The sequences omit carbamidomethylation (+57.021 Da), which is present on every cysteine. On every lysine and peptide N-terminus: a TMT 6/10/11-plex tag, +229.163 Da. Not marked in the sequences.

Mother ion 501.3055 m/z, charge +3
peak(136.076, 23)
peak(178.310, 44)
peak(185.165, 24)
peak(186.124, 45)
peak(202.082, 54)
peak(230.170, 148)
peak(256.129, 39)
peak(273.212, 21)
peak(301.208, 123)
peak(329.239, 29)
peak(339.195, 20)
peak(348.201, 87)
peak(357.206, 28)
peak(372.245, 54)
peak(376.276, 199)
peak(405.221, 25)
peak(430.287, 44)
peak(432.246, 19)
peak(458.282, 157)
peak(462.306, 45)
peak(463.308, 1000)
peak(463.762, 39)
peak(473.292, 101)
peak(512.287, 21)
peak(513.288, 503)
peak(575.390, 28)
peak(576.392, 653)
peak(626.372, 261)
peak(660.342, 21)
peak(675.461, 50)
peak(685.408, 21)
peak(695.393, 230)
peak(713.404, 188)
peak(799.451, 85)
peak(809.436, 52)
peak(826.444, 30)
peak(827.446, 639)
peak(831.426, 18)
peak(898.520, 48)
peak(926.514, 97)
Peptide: APDLSNVISK
Estimated confidence: 99%
Calculated mass: 1500.8917 Da
Mass error: +1.9 ppm
Intensity explained: 82%
Bond coverage: 8 of 9
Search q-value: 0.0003
Precursor neutral mass: 1500.895 Da
Order not shown by the fragments: P2-D3
Assignments: 376.28 = y(1), 463.31 = y(2), 576.39 = y(3), 675.46 = y(4), 301.21 = b(1), 513.29 = b(3), 626.37 = b(4), 713.40 = b(5), 827.45 = b(6), 926.51 = b(7), 695.39 = b(5)-H2O, 809.44 = b(6)-H2O, 273.21 = a(1), 685.41 = a(5), 799.45 = a(6), 898.52 = a(7), 202.08 = internal SN, 230.17 = intact tag

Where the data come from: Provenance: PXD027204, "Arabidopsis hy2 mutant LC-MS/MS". The biological source of the sample is Arabidopsis thaliana. Experimental condition: strain: Col-4; material: seedlings; genotype: wild type; medium: half-strength Murashige and Skoog, 1% sucrose, agar; fraction: 5. The protease here was trypsin. MS/MS on Orbitrap Fusion Lumos, fragmentation by HCD.